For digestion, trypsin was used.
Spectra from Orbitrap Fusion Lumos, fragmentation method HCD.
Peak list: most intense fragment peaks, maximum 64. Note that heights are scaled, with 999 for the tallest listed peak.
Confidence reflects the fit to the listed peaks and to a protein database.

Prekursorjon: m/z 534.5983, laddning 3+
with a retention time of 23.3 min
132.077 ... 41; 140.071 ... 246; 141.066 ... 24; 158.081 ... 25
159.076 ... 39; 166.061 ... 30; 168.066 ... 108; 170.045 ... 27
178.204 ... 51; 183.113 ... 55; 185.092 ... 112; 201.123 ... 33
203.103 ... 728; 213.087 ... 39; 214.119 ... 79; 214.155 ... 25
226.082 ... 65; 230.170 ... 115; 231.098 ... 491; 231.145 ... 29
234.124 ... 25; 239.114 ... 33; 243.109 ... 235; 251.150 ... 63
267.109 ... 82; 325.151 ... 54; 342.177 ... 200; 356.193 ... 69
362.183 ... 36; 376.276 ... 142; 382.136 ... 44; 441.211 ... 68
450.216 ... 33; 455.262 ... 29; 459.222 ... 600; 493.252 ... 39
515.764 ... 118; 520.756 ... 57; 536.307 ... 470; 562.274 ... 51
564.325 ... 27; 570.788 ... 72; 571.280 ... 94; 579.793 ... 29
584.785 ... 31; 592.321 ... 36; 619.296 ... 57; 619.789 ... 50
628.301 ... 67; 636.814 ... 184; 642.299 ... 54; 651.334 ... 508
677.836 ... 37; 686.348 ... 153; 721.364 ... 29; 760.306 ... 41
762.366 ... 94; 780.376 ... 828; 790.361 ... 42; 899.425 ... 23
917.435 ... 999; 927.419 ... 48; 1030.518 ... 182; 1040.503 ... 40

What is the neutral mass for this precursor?
The m/z less the proton mass (1.00728), all multiplied by 3, is 1600.773 Da.

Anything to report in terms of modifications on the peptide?
Yes. What should be reported: carbamidomethylation on C10 and a TMT 6/10/11-plex tag on K11.

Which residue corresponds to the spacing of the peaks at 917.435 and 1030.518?
The spacing comes out at 113.083. That corresponds to leucine or isoleucine (L/I), residue mass 113.084.

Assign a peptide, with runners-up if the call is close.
{"TEVNQIHEDC[Carbamidomethyl]K[TMT6plex]": "99%"}

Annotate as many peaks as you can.
y1: 376.276
y2: 536.307
y3: 651.334
y4: 780.376
y5: 917.435
y5++: 459.222
y6: 1030.518
y6++: 515.764
y7++: 579.793
y8++: 636.814
y9++: 686.348
b2: 231.098
y4-H2O: 762.366
y5-H2O: 899.425
y5-H2O++: 450.216
y7-H2O++: 570.788
y7-NH3++: 571.280
y8-NH3++: 628.301
y9-NH3++: 677.836
b2-H2O: 213.087
a2: 203.103
int(VN): 214.119
int(HE-CO): 239.114
int(NQ): 243.109
int(IH): 251.150
int(HE): 267.109
int(VNQ): 342.177
int(NQI): 356.193
int(HED): 382.136
int(VNQI): 455.262
int(NQIH): 493.252
tag ion: 230.170

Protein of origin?
Alanine--glyoxylate aminotransferase 2, mitochondrial (Agxt2, Q3UEG6), residues 454 to 464.